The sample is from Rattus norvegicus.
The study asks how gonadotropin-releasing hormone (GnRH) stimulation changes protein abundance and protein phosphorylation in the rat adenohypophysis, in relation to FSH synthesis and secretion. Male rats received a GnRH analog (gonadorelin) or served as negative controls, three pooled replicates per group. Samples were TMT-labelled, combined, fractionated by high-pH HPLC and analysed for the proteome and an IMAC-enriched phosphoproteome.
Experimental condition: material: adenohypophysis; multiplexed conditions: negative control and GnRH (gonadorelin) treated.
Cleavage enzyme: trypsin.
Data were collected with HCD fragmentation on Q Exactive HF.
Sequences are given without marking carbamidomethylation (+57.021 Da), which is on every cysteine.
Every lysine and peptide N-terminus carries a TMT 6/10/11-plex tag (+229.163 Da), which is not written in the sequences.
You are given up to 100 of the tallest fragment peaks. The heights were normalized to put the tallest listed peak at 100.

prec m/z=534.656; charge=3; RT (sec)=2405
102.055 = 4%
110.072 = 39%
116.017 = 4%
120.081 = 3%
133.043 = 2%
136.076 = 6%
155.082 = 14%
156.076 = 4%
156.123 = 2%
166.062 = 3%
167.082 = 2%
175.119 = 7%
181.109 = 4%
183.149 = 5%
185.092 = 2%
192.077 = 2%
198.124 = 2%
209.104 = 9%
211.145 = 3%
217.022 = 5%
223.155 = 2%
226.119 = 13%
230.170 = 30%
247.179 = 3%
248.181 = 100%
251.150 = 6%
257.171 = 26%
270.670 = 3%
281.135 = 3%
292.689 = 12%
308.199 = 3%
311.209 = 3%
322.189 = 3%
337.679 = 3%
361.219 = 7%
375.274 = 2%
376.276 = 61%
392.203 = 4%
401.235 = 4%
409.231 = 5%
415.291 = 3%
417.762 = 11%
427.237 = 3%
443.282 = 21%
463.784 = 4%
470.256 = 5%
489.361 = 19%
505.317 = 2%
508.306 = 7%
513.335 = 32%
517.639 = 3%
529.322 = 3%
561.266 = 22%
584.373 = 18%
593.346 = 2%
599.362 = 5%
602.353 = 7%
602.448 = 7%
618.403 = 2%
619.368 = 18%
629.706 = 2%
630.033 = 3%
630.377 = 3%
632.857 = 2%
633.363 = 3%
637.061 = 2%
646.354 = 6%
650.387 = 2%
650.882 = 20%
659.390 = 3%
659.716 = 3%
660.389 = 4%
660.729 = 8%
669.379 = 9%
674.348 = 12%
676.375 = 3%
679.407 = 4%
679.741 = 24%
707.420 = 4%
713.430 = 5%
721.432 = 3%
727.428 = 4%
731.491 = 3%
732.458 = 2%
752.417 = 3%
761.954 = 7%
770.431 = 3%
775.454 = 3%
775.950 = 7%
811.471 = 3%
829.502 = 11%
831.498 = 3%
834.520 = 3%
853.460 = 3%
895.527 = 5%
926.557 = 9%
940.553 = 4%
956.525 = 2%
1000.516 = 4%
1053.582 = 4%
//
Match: GGVPETTELLK
Est. probability: 99%
PTMs: only the fixed ones
Chemical formula: C66[13C]8H126N14[15N]2O22
Matched intensity: 21%
Backbone bonds with an ion: 7 of 10
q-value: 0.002
Protein match: Aldehyde dehydrogenase, dimeric NADP-preferring (Aldh3a1, P11883)
Location: 168-178
Taxon: Rattus norvegicus
Precursor neutral mass: 1600.946 Da
Fragment ions:
E immonium 102.055
intact tag 230.170
y1 376.276
a3 415.291
b3 443.282
y2 489.361
y3 602.448
b5 669.379
y4 731.491
b6-H2O 752.417
b6 770.431
b7-H2O 853.460
b8 1000.516